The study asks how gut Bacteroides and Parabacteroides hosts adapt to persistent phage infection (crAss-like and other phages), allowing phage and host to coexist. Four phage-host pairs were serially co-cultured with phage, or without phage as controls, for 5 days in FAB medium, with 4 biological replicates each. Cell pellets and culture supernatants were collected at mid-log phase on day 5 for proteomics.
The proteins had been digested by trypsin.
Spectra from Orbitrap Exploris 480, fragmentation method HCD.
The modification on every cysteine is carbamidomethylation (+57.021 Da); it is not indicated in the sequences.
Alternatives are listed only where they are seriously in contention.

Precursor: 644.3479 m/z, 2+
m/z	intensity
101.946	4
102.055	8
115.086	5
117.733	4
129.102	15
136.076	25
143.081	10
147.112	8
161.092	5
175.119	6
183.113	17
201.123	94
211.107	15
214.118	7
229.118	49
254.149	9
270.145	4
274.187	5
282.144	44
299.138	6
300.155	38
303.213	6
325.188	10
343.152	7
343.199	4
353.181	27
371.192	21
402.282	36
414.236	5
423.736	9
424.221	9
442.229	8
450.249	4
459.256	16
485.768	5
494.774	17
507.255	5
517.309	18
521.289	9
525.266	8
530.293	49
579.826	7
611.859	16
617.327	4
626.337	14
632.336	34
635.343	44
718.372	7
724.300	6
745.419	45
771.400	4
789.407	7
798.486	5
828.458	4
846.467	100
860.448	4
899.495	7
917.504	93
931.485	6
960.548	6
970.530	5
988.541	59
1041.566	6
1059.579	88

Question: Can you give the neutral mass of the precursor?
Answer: That works out to 1286.681 Da: (m/z − 1.00728) × 2.

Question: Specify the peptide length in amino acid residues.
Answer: It contains 12 residues.

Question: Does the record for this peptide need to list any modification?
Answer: No, nothing to report.

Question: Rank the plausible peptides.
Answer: EVAAATLDDVRK
Certainty: 99%
Not ruled out: none

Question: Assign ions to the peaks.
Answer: [(147.112, "y1"), (303.213, "y2"), (402.282, "y3"), (517.309, "y4"), (632.336, "y5"), (745.419, "y6"), (846.467, "y7"), (423.736, "y7++"), (917.504, "y8"), (459.256, "y8++"), (988.541, "y9"), (494.774, "y9++"), (1059.579, "y10"), (530.293, "y10++"), (579.826, "y11++"), (229.118, "b2"), (300.155, "b3"), (371.192, "b4"), (442.229, "b5"), (129.102, "y1-H2O"), (828.458, "y7-H2O"), (899.495, "y8-H2O"), (450.249, "y8-H2O++"), (970.530, "y9-H2O"), (485.768, "y9-H2O++"), (1041.566, "y10-H2O"), (521.289, "y10-H2O++"), (211.107, "b2-H2O"), (282.144, "b3-H2O"), (353.181, "b4-H2O"), (424.221, "b5-H2O"), (525.266, "b6-H2O"), (102.055, "a1"), (201.123, "a2"), (343.199, "a4"), (414.236, "a5"), (635.343, "precursor-H2O++"), (115.086, "int(AA-CO)"), (143.081, "int(AA)"), (214.118, "int(AAA)")]

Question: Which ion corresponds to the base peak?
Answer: You are looking at y7 at m/z 846.467, which corresponds to the last 7 residues (TLDDVRK), charge 1+.